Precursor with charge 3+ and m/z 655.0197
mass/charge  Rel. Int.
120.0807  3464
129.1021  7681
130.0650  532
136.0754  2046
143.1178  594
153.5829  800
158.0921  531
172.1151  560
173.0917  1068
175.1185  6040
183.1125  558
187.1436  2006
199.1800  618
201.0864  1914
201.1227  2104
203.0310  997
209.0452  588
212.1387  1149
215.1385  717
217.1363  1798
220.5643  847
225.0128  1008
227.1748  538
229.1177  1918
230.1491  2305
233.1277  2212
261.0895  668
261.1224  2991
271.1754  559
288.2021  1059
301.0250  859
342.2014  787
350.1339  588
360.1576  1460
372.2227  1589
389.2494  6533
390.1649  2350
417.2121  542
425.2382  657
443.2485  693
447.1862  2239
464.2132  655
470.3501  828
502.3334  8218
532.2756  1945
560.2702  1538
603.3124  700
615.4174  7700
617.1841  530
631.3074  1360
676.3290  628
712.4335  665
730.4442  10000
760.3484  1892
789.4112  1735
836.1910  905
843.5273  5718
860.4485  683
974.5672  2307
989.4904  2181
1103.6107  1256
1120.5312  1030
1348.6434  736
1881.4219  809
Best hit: TKPYEGIAEMLDLITLR 95%
Modified residues: none
Calculated mass: 1962.0496 Da
Precursor error: -6.3 ppm
Taxon: Kuenenia stuttgartiensis
Observed mass: 1962.037 Da
Order not fixed by the main ion series: T1-K2, P3-G6
Annotated peaks: 730.4442 is y6+ | 502.3334 is y4+ | 615.4174 is y5+ | 389.2494 is y3+ | 175.1185 is y1+ | 843.5273 is y7+ | 261.1224 is int. PY | 390.1649 is int. PYE | 974.5672 is y8+ | 230.1491 is b2+ | 447.1862 is int. PYEG | 233.1277 is int. PY-CO | 989.4904 is b9+ | 201.1227 is int. LD-CO | 136.0754 is imm. Y | 187.1436 is int. IT-CO | 229.1177 is int. LD | 201.0864 is int. AE | 789.4112 is b7+ | 372.2227 is y3-NH3+ | 560.2702 is int. PYEGI | 360.1576 is int. MLD | 631.3074 is int. PYEGIA | 1103.6107 is y9+ | 212.1387 is b2-H2O+ | 173.0917 is int. AE-CO | 288.2021 is y2+ | 1120.5312 is b10+ | 342.2014 is int. LDL | 1348.6434 is b12+ | 215.1385 is int. IT | 443.2485 is int. DLIT | 860.4485 is b8+ | 261.0895 is int. EM | 712.4335 is y6-H2O+ | 676.3290 is b6+ | 199.1800 is int. LI-CO | 350.1339 is int. YEG | 271.1754 is y2-NH3+ | 227.1748 is int. LI | 158.0921 is y1-NH3+

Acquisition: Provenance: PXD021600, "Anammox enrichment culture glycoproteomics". Organisms in this study: Candidatus Kuenenia stuttgartensis and Candidatus Brocadia sapporoensis. The peptides result from digestion with trypsin. Instrument = Q Exactive; fragmentation = HCD.